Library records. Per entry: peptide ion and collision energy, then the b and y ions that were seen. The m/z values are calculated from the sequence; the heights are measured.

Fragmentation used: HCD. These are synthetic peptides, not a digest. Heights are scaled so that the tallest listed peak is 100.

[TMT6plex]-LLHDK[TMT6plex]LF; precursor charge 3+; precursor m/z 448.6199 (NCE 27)
166.0863/5[y1]  279.1703/10[y2]  297.2023/58[b3++]  318.7177/10[y3++]
343.2543/12[b1]  354.7157/100[b4++]  444.7607/15[y5++]  456.3383/73[b2]
533.3447/55[b5++]  589.8867/8[b6++]  593.3973/8[b3]  636.4282/30[y3]
708.4242/5[b4]  751.4551/43[y4]

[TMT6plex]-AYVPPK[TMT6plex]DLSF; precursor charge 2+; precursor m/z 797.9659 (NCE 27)
464.2707/20[b2]  516.8000/5[y7++]  557.8549/6[b6++]  563.3391/76[b3]
615.3683/72[b7++]  660.3918/2[b4]  671.9104/23[b8++]  715.4264/31[b9++]
757.4446/2[b5]  838.4872/3[y5]  935.5400/9[y6]  1032.5928/100[y7]
1131.6611/7[y8]

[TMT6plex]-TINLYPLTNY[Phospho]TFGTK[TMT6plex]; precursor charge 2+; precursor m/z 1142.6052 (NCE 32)
331.2179/23[b1]  376.2757/28[y1]  444.3019/25[b2]  477.3234/9[y2]
534.3448/25[y3]  558.3448/45[b3]  671.4290/70[b4]  681.4133/12[y4]
725.8627/4[y10++]  782.4610/10[y5]  834.4922/100[b5]  931.5450/2[b6]
1025.4906/6[y6]  1044.6292/10[b7]  1139.5336/9[y7]  1145.6768/5[b8]
1240.5812/10[y8]  1259.7197/2[b9]  1353.6653/5[y9]  1450.7180/52[y10]
1502.7494/1[b10]  1613.7814/10[y11]  1726.8655/3[y12]  1750.8655/1[b12]
1807.8870/1[b13]  1840.9083/5[y13]  1953.9924/1[y14]